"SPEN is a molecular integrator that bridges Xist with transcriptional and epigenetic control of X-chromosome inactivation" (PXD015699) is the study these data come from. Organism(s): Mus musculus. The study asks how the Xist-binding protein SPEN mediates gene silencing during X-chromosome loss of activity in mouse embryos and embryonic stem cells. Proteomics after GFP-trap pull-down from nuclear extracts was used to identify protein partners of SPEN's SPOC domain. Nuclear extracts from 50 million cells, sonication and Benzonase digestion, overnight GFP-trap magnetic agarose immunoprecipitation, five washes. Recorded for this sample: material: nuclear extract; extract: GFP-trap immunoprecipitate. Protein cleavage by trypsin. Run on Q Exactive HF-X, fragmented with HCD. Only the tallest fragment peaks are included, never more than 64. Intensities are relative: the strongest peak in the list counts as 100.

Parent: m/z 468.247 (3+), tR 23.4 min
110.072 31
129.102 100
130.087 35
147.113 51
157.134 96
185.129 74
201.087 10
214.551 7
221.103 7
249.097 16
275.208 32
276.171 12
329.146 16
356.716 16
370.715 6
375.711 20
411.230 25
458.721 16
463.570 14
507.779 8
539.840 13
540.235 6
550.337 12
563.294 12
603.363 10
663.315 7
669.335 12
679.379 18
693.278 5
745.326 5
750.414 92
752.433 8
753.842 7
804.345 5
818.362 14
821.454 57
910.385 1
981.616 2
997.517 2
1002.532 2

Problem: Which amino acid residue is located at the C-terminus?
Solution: Lysine, i.e. K.

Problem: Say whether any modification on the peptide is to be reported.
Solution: No modifications to list.

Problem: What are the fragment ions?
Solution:
147.113 y1+ +K
663.315 y5+
185.129 b2+ +AL
603.363 b5+ +RVY
370.715 b6++ +H
997.517 b8+ +EQ
563.294 b9++ +Q
129.102 y1-H2O+
130.087 y1-NH3+
157.134 a2+
110.072 imm(H)

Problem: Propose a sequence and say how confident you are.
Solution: ALRVYHEQQMK, probability 99%
Another precursor seems to contribute: LAAEQFKK (2+, m/z 467.77): y2+ 275.208, y4+ 550.337, y5+ 679.379, y6+ 750.414, y7+ 821.454